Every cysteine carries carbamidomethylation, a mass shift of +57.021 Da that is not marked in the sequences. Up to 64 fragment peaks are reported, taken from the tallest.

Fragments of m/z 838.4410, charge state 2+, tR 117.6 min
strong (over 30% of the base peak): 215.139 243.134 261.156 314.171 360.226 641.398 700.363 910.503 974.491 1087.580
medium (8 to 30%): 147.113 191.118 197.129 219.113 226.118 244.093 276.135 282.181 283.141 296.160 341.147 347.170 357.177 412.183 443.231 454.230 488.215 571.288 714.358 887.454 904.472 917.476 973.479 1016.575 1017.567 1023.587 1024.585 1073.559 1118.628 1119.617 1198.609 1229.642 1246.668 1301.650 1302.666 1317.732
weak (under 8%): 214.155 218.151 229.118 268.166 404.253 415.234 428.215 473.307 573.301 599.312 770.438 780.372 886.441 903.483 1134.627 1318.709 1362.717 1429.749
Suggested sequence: ELAFQIGM[Oxidation]EPAIVNK
Conf.: 0.99
Mods: oxidation on M8; Molecular formula: C75H122N18O23S; Calculated mass: 1674.8651 Da; Error: +1.4 ppm; Matched intensity: 57%; Backbone bonds with an ion: 11 of 14; Protein: Succinate--CoA ligase [ADP-forming] subunit beta (sucC, Q6MGW1); Location: 162-176
Marked peaks:
mz,ion
147.113,y1
261.156,y2
360.226,y3
473.307,y4
641.398,y6
770.438,y7
917.476,y8
974.491,y9
1087.580,y10
1362.717,y12
243.134,b2
314.171,b3
910.503,y9-CH4SO
1023.587,y10-CH4SO
1198.609,y11-NH3
599.312,y11-H2O++
296.160,b3-H2O
443.231,b4-H2O
571.288,b5-H2O
215.139,a2
191.118,internal AF-CO
219.113,internal AF
276.135,internal FQ
282.181,internal PAI
347.170,internal AFQ
1024.585,y10-CH4SO 13C
Looks chimeric with: FPQDIVSWPGQEAAK (2+), giving y2 218.151, b4 488.215, b6 700.363, y8 886.441, b8 973.479

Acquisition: Sample conditions: organism: Bdellovibrio bacteriovorus; material: cells; extract: whole cell extract; method: Q Exactive, HCD, 120 min gradient. Peptides were generated by digestion with trypsin. The data were collected using HCD fragmentation.